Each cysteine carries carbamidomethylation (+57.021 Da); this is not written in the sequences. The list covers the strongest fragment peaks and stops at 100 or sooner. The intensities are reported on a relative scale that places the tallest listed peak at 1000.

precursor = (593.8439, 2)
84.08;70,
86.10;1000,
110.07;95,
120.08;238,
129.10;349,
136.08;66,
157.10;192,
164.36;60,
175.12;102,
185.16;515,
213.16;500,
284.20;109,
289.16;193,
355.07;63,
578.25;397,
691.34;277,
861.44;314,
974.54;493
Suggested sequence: IVLGLLSSDGGR
Reliability: near certain, 99%
Formula: C51H91N15O17
Calculated mass: 1185.6717 Da
Bonds covered: 6 of 11
Neutral mass: 1185.673 Da
Residues whose order the peaks leave open: I1-V2, G4-L5, S7-D9
Annotation: imm L/I (86.10); y1 (175.12); a2 (185.16); b2 (213.16); int(LGL) (284.20); y3 (289.16); y6 (578.25); y7 (691.34); y9 (861.44); y10 (974.54)

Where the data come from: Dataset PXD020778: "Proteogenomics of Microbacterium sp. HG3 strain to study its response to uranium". The sample was taken from Microbacterium sp. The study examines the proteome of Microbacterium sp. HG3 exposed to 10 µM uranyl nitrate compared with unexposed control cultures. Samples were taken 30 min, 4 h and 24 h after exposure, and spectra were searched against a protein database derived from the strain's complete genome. The sample: strain: HG3. Proteolysis: trypsin. Source instrument: Q Exactive HF.